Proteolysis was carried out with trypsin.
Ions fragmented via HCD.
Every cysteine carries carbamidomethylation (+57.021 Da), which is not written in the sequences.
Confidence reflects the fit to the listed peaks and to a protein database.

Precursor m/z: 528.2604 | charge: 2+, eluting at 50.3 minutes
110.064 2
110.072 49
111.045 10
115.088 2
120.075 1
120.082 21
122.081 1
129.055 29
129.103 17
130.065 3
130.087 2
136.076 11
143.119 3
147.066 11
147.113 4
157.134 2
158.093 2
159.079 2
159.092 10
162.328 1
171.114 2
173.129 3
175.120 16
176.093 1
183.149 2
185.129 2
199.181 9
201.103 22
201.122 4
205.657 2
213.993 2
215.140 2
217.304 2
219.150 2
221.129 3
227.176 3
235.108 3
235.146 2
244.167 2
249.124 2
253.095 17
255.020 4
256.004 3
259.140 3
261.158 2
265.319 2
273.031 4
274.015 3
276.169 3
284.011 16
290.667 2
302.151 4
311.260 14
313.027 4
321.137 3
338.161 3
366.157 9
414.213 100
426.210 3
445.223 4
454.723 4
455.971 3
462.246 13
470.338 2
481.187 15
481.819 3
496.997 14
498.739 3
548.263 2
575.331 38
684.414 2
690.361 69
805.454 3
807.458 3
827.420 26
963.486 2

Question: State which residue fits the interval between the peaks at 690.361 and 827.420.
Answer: The two peaks differ by 137.059; this matches histidine (H), residue mass 137.059.

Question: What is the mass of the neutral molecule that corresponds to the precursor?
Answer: The m/z less the proton mass (1.00728), all multiplied by 2, is 1054.506 Da.

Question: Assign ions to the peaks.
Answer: [(175.120, "y1"), (276.169, "y2"), (462.246, "y3"), (575.331, "y4"), (690.361, "y5"), (827.420, "y6"), (414.213, "y6++"), (366.157, "b2"), (481.187, "b3"), (158.093, "y1-NH3"), (259.140, "y2-NH3"), (445.223, "y3-NH3"), (201.103, "a1"), (338.161, "a2"), (253.095, "int. HD"), (110.072, "imm H"), (159.092, "imm W")]

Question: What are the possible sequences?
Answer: [Acetyl]-WHDIWTR, 0.99

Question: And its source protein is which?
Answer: Nuclear envelope integral membrane protein 1 (NEMP1, O14524), residues 76 to 82.

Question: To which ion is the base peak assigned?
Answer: m/z 414.213 is identified as y6++, representing the last 6 residues (HDIWTR), charge 2+.